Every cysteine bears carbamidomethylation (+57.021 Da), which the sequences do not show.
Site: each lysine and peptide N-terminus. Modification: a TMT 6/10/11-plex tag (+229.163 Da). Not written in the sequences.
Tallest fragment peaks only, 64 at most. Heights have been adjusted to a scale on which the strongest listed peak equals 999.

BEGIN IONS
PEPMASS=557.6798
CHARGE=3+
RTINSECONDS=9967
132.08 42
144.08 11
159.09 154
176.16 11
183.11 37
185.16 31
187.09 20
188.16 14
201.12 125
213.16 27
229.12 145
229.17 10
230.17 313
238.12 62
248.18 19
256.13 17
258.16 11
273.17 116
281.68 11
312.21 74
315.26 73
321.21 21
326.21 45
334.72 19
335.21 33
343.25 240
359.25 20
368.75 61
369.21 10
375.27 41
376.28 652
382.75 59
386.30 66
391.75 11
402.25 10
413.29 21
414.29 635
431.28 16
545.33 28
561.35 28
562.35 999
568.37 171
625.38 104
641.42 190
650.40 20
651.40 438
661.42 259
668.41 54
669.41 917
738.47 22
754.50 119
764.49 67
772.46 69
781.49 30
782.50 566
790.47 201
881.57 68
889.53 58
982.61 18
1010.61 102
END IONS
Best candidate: LAPGTIVEVWK (confidence 99%)
Formula: C74[13C]8H133N15[15N]2O19; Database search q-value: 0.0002; Organism: Homo sapiens; Residues whose order the peaks leave open: P3-G4
Identified fragments: 159.09 immonium W; 185.16 internal IV-CO; 201.12 internal VE-CO; 213.16 internal IV; 229.12 internal VE; 230.17 whole tag; 238.12 internal PGT-H2O; 256.13 internal PGT; 273.17 y2-NH3++; 281.68 y2++; 315.26 a1; 343.25 b1; 359.25 y1-NH3; 369.21 internal PGTI; 376.28 y1; 386.30 a2; 414.29 b2; 545.33 y2-NH3; 562.35 y2; 568.37 b4; 641.42 a5; 651.40 b5-H2O; 661.42 y3; 669.41 b5; 754.50 a6; 764.49 b6-H2O; 772.46 y4-H2O; 782.50 b6; 790.47 y4; 881.57 b7; 889.53 y5; 982.61 a8; 1010.61 b8

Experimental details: organism=Homo sapiens. Experimental condition: material: lung tissue; clinical group: never-smoker lung adenocarcinoma without EGFR or ALK alteration; extract: tryptic peptides, high-pH reversed-phase fraction, global proteome; fraction: 19. Digest: trypsin. Precursors were fragmented using HCD; instrument: Q Exactive.